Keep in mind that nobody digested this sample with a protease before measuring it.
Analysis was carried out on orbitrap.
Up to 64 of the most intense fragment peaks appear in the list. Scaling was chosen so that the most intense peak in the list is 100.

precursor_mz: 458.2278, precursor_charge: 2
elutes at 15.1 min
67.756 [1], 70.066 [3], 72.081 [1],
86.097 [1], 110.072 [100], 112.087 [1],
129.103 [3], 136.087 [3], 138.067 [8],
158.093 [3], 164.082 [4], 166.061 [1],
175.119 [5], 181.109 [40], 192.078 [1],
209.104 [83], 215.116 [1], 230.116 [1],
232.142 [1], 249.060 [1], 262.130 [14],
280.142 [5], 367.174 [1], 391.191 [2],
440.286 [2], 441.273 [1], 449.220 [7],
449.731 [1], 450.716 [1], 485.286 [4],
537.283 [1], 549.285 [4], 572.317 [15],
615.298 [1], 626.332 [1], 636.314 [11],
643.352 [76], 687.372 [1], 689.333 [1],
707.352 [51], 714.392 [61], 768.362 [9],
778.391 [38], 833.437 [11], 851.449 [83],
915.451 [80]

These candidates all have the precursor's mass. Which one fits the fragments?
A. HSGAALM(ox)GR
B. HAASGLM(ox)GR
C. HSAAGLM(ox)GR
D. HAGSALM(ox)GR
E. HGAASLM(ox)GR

The answer is B.

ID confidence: very strong
Peak annotations:
- 86.097: imm L/I
- 110.072: imm H
- 112.087: imm R-NH3
- 158.093: y1-NH3
- 175.119: y1
- 181.109: a2
- 209.104: b2
- 215.116: y2-NH3
- 230.116: int(AAS)
- 232.142: y2
- 262.130: b3-H2O
- 280.142: b3
- 367.174: b4
- 449.220: precursor-H2O++
- 485.286: y5-CH4SO
- 537.283: b6
- 549.285: y5
- 572.317: y6-CH4SO
- 636.314: y6
- 643.352: y7-CH4SO
- 689.333: y7-H2O
- 707.352: y7
- 714.392: y8-CH4SO
- 778.391: y8
- 915.451: precursor